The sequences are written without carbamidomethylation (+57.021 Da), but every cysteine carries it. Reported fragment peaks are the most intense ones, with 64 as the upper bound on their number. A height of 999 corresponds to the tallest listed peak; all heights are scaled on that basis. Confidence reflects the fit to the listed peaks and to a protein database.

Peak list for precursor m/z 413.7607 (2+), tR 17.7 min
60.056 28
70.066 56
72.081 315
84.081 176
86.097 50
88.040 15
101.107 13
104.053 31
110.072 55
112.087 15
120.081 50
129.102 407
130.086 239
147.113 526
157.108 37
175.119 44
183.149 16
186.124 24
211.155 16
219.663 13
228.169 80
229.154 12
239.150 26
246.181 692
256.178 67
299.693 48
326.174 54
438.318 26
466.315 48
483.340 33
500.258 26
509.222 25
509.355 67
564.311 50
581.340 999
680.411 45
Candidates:
* RVPLDVK (0.95)
Molecular formula: C37H67N11O10; Theoretical neutral mass: 825.5072 Da; Intensity explained: 88%; Cleavages seen: 4 of 6; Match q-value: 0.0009; Protein's organism: Frankia alni; Neutral mass: 825.507 Da; Order not fixed by the main ion series: R1-V2, P3-L4
Matched peaks: 581.340 b5; 246.181 y2; 147.113 y1; 129.102 y1-18; 72.081 Imm-V; 130.086 y1-17; 84.081 Imm-K-17; 228.169 y2-18; 256.178 b2; 70.066 Imm-P; 326.174 PLD internal; 86.097 Imm-L/I; 564.311 b5-17; 466.315 b4; 680.411 b6; 438.318 a4; 239.150 b2-17; 88.040 Imm-D; 112.087 Imm-R-17; 101.107 Imm-K; 229.154 y2-17

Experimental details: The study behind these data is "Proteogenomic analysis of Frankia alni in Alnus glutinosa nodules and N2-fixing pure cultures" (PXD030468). The origin of the sample is Frankia alni. Proteolytic enzyme: trypsin. The data come from Q Exactive HF.